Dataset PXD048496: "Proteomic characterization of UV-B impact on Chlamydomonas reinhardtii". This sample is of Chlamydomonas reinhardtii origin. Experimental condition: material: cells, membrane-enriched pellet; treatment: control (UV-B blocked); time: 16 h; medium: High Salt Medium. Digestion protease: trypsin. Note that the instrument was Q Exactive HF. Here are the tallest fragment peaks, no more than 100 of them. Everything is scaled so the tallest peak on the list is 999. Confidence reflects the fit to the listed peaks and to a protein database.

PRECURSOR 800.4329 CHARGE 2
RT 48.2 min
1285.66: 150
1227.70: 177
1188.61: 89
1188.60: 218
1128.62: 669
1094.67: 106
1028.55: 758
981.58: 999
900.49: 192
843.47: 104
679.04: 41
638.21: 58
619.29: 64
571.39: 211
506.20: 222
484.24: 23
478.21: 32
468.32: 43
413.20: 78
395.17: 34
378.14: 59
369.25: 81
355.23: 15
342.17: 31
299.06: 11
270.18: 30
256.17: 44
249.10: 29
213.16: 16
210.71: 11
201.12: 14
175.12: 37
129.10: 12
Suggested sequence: [-17.0265]-QHEQLPGQAVQLLR
Match confidence: 0.90
Modified residues: cyclisation to pyroglutamate on the N-terminus
Molecular formula: C70H114N22O21
Share of listed intensity explained: 34%
Bonds covered: 5 of 13
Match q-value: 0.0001
Organism: Chlamydomonas reinhardtii
Observed mass: 1598.851 Da
Residues whose order the peaks leave open: Q1-H2, P6-L13
Labelled peaks:
mz,ion
175.12,y_1
981.58,y_9
1094.67,y_10
249.10,b_2
378.14,b_3
506.20,b_4
619.29,b_5
355.23,internal QLL
395.17,internal HEQ